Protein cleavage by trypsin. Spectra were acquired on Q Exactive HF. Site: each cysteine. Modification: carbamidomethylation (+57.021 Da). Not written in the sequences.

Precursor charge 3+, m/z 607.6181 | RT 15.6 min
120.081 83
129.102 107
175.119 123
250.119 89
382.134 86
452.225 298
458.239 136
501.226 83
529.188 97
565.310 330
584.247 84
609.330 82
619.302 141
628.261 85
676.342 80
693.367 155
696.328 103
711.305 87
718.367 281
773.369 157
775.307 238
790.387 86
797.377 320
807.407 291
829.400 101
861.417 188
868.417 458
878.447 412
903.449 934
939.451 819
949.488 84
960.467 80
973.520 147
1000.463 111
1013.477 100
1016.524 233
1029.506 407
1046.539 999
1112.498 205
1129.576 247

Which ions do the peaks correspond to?
120.081 Imm-F, 175.119 y1+, 382.134 int DEH, 452.225 y3+, 565.310 y4+, 676.342 y5-NH3+, 693.367 y5+, 711.305 b6-CH4SO+, 775.307 b6+, 790.387 y6-NH3+, 807.407 y6+, 861.417 y7-NH3+, 878.447 y7+, 949.488 y8+, 1029.506 y9-NH3+, 1046.539 y9+, 1129.576 y10-CH4SO+

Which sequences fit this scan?
VFDEHM(+15.99)PAANQLYNR
Assignment confidence: 99%

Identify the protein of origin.
malate synthase (PPAR00522_LOCUS13351, A0A7S0V1W2, Polytomella parva), residues 399 to 413.